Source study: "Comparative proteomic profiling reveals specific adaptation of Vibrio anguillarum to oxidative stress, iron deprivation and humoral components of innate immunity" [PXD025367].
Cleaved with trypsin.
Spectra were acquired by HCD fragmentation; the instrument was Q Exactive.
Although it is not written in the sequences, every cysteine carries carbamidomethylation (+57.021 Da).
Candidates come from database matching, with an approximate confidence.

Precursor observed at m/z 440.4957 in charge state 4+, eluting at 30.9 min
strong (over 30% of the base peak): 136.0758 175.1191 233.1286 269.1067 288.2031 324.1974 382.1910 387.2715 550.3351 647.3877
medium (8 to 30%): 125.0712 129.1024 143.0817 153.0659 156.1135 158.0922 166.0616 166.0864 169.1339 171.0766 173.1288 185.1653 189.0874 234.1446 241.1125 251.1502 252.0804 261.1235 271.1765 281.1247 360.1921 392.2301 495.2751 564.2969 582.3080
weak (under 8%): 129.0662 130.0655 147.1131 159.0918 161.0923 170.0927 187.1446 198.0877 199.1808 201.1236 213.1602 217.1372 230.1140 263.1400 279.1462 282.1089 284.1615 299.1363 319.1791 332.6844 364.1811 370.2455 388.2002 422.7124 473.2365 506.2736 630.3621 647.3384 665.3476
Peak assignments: y5 647.3877 | b2 269.1067 | b3 382.1910 | y3 387.2715 | y1 175.1191 | y4 550.3351 | y2 288.2031 | internal PY-CO 233.1286 | y5^2 324.1974 | Imm-Y 136.0758 | internal PY 261.1235 | b4 495.2751 | internal ST-H2O 171.0766 | y2-NH3 271.1765 | internal PYV 360.1921 | internal HL 251.1502 | y1-NH3 158.0922 | internal LS-CO 173.1288 | b5-H2O 564.2969 | internal ST 189.0874 | internal VL-CO 185.1653 | a2 241.1125 | b5 582.3080 | b3-H2O 364.1811 | b6-H2O 665.3476 | y5-NH3 630.3621 | internal TQ 230.1140 | internal LS 201.1236 | internal ST-CO 161.0923 | internal VL 213.1602 | y3-NH3 370.2455 | internal YV 263.1400
Assignment: MHLLSTQSTIPYVLR - secure, 99%
PTMs: none
Molecular formula: C79H131N21O22S
Calculated mass: 1757.9498 Da
Matched intensity: 78%
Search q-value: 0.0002
Neutral mass: 1757.954 Da